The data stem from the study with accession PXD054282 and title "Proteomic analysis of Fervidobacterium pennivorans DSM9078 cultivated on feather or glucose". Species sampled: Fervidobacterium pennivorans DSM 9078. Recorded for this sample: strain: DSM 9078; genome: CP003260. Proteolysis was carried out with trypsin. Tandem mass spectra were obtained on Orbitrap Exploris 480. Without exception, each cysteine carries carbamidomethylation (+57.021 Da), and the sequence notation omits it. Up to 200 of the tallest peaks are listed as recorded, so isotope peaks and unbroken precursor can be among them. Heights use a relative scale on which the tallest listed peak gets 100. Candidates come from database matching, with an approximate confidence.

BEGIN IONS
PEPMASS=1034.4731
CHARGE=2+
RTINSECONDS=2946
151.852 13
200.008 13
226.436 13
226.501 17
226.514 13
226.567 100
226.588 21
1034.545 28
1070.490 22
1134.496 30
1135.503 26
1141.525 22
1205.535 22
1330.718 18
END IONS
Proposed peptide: IANCYAAVAPNM(+15.99)SGNANWK (prob. 0.60)
Measured neutral mass: 2066.932 Da
Ion assignments: 1134.496 is y10 | 1135.503 is y10 isotope | 1205.535 is y11